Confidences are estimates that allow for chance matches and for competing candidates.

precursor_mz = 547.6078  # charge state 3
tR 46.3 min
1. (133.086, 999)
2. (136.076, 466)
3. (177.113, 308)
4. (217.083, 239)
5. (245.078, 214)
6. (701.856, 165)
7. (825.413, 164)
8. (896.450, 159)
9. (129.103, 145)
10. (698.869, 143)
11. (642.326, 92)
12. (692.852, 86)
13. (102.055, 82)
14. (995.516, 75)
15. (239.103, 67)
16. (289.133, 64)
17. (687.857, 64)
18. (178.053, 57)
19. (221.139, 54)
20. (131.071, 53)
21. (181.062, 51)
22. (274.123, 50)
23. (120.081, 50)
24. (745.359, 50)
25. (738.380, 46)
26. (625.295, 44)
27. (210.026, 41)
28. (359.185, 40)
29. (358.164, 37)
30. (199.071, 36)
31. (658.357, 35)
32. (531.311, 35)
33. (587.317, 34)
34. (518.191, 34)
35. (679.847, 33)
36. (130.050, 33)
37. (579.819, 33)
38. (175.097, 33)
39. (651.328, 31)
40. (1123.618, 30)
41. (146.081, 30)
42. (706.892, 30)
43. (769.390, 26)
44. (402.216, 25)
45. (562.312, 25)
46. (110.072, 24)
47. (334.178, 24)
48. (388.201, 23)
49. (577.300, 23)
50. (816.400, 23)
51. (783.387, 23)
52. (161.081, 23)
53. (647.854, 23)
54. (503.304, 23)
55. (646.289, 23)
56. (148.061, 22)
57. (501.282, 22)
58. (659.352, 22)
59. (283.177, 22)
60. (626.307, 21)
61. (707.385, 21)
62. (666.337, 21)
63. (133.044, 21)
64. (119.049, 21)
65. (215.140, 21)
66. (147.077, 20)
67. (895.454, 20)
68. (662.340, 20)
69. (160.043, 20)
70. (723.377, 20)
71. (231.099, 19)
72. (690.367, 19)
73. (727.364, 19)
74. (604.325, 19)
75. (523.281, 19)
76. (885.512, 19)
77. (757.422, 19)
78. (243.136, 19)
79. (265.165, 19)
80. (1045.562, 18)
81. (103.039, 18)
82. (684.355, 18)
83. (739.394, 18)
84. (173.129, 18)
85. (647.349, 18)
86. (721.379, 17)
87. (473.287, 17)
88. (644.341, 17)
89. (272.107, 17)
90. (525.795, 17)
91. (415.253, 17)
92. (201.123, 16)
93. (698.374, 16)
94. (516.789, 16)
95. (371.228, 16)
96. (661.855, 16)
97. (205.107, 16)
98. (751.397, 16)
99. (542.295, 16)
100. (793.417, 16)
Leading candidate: DELC[Carbamidomethyl]KVASLRETYG
Probability: 99%
Mass error: +8.5 ppm | Explained intensity: 42% | Bonds covered: 11 of 13 | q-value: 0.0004 | Residues the ladder does not order: D1-E2, R10-E11
What each peak is:
* 239.103 = y2
* 625.295 = y5
* 738.380 = y6
* 825.413 = y7
* 896.450 = y8
* 995.516 = y9
* 1123.618 = y10
* 562.312 = y10++
* 642.326 = y11++
* 698.869 = y12++
* 245.078 = b2
* 358.164 = b3
* 518.191 = b4
* 646.289 = b5
* 745.359 = b6
* 816.400 = b7
* 651.328 = b11++
* 701.856 = b12++
* 783.387 = b13++
* 692.852 = b12-H2O++
* 217.083 = a2
* 371.228 = int. VASL
* 388.201 = int. C[Carbamidomethyl]KV
* 402.216 = int. LC[Carbamidomethyl]K
* 102.055 = imm. E
* 133.044 = imm. C(cam)
* 136.076 = imm. Y

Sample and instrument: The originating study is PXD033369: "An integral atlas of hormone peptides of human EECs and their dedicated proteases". Sampled organism(s): Homo sapiens. The workflow contained no protease digestion step. Tandem mass spectra were obtained on Orbitrap Exploris 480.